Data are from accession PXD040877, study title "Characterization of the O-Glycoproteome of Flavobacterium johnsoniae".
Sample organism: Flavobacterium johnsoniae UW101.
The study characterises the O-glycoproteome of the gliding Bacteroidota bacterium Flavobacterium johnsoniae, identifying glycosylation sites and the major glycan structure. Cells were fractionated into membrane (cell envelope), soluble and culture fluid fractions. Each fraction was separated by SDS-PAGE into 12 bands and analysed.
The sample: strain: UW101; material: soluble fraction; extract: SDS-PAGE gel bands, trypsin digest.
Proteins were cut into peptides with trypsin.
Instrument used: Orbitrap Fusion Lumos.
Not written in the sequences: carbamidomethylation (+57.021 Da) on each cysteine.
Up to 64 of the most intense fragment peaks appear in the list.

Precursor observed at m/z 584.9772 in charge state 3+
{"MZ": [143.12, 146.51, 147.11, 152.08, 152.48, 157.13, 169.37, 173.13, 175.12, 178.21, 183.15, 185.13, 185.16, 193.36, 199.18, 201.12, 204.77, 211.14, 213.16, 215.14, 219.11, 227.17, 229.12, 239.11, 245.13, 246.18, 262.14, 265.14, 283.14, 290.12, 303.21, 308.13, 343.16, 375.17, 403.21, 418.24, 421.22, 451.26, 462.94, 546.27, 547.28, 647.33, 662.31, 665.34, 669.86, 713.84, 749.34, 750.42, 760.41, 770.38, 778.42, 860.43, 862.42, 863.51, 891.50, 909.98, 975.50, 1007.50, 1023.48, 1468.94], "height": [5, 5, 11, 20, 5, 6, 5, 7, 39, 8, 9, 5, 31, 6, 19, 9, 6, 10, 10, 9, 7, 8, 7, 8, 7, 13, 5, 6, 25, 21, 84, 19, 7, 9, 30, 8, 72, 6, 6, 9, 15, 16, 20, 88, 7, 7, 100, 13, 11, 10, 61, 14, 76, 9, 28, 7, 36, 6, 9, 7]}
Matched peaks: 175.12 = y1 +R, 303.21 = y2 +K, 418.24 = y3 +D, 547.28 = y4 +E, 662.31 = y5 +D, 749.34 = y6 +S, 375.17 = y6(2+), 862.42 = y7 +L, 975.50 = y8 +L, 308.13 = b2 +(ac)-HQ, 421.22 = b3 +L, 665.34 = b5 +PF, 778.42 = b6 +I, 891.50 = b7 +L, 265.14 = y4-H2O(2+), 290.12 = b2-H2O, 403.21 = b3-H2O, 647.33 = b5-H2O, 760.41 = b6-H2O, 152.08 = a1, 750.42 = a6, 863.51 = a7, 173.13 = internal-LS-CO, 183.15 = internal-LP-CO, 199.18 = internal-IL-CO, 201.12 = internal-LS, 211.14 = internal-LP, 227.17 = internal-IL, 245.13 = internal-PF
Best hit: (ac)-HQLPFILLSDEDKR
P(correct): 0.90
Modifications: acetylation on the N-terminus
Calculated mass: 1751.9206 Da
Source protein: thioredoxin-dependent peroxiredoxin (Fjoh_0267, A5FNA8)
Residues: 85-98
Organism: Flavobacterium johnsoniae
Measured neutral mass: 1751.910 Da
Residues the ladder does not order: H1-Q2, P4-F5